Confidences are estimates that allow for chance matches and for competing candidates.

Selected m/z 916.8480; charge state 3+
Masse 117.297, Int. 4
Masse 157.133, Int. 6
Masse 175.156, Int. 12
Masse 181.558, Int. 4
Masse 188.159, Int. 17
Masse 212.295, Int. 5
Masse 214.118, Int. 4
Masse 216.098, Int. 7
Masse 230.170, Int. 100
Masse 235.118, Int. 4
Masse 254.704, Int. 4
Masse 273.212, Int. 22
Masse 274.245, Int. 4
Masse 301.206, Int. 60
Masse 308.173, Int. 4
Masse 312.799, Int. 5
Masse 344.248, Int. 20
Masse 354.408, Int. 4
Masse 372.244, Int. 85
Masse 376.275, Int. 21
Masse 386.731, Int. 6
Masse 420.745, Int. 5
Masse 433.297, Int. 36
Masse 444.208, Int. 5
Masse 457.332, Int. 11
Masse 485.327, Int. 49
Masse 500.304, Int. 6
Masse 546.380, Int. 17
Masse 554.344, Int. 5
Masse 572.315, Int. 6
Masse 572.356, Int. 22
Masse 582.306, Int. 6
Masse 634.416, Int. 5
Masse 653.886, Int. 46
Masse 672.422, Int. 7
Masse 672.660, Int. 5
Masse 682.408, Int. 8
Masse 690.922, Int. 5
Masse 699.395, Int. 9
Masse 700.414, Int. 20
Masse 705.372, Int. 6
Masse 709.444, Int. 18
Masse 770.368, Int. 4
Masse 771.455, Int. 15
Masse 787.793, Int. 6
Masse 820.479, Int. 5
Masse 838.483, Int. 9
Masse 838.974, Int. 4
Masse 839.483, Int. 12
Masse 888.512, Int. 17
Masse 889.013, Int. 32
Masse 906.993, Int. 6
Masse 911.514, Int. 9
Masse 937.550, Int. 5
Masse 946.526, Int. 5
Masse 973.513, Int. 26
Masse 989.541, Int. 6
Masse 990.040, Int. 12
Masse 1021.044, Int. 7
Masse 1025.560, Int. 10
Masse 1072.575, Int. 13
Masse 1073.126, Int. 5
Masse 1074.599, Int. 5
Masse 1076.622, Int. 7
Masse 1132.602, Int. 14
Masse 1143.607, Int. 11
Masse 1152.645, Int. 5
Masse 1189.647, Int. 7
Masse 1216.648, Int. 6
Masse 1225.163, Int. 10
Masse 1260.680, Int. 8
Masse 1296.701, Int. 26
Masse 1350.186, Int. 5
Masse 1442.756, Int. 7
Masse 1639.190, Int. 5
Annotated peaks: 376.275 [y1 +K(tmt)] | 433.297 [y2 +G] | 546.380 [y3 +L] | 709.444 [y4 +Y] | 838.483 [y5 +E] | 937.550 [y6 +V] | 653.886 [y9++ +NVR] | 838.974 [y13++] | 888.512 [y14++ +V] | 989.541 [y16++ +SD] | 1132.602 [y19++ +SQA] | 301.206 [b1 +(tmt)-A] | 372.244 [b2 +A] | 485.327 [b3 +I] | 572.356 [b4 +S] | 700.414 [b5 +Q] | 771.455 [b6 +A] | 973.513 [b8 +SD] | 1072.575 [b9 +V] | 1143.607 [b10 +A] | 1442.756 [b13 +ALD] | 820.479 [y5-H2O] | 1076.622 [y7-NH3] | 554.344 [b4-H2O] | 682.408 [b5-H2O] | 273.212 [a1] | 344.248 [a2] | 457.332 [a3] | 672.422 [a5] | 214.118 [int. NV] | 216.098 [int. SQ] | 230.170 [intact tag] | 889.013 [y14++ iso1] | 990.040 [y16++ iso1]
Leading candidate: (tmt)-AAISQASDVAALDNVRVEYLGK(tmt)
Conf.: 99%
Calculated mass: 2747.5223 Da
Mass error: -0.1 ppm
Bond coverage: 16 of 21
Residues whose order the peaks leave open: S7-D8, A11-D13, N14-R16

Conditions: The protein sample was treated with trypsin for digestion.